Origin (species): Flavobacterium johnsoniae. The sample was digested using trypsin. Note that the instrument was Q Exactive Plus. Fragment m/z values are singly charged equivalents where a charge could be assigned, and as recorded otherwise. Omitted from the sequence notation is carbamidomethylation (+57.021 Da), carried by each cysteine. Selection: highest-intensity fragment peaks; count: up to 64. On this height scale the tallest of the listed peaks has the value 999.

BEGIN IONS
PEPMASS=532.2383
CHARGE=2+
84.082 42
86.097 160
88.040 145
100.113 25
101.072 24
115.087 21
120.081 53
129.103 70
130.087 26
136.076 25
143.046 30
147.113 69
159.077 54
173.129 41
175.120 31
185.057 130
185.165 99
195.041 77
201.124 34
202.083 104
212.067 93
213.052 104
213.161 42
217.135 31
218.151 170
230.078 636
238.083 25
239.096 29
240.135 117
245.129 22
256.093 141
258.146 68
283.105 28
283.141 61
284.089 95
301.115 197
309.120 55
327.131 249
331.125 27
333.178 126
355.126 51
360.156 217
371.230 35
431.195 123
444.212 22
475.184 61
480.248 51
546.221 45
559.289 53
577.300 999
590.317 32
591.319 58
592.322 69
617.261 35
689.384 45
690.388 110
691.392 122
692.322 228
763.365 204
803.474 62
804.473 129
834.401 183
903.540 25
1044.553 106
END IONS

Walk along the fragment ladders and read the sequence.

The 2+ precursor at m/z 532.2383 corresponds to a neutral mass of 1062.462 Da.

y series, C-terminal end first, starting from the mass of water plus a proton (19.018):
y1 147.113: +128.095 = K
y2 218.151: +71.038 = A
y3 333.178: +115.027 = D
y4 480.248: +147.070 = F
y5 577.300: +97.052 = P
y6 692.322: +115.022 = D
y7 763.365: +71.043 = A
y8 834.401: +71.036 = A
The whole peptide (MH+) lies 229.07 above the last y ion, matching a gap consistent with D + N

The b-ion series, read from the N-terminus, with a start of 1.007 (one proton):
b2 230.078: +229.071 = a gap consistent with D + N
b3 301.115: +71.037 = A

That gives [229.071]AADPFDAK; these steps do not settle the rest.

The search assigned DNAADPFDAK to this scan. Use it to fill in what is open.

Gap 229.071 -> DN (229.070)
Calculated mass 1062.462 Da; observed 1062.462 Da.

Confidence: secure
Marked peaks:
  84.082 imm. K-NH3
  88.040 a1
  120.081 imm. F
  129.103 y1-H2O
  130.087 y1-NH3
  147.113 y1
  201.124 y2-NH3
  202.083 a2
  212.067 b2-H2O
  213.052 b2-NH3
  217.135 int. PF-CO
  218.151 y2
  230.078 b2
  245.129 int. PF
  283.105 b3-H2O
  284.089 b3-NH3
  301.115 b3
  333.178 y3
  355.126 b4-NH3
  360.156 int. DPF
  431.195 int. ADPF
  475.184 int. DPFD
  480.248 y4
  559.289 y5-H2O
  577.300 y5
  692.322 y6
  763.365 y7
  834.401 y8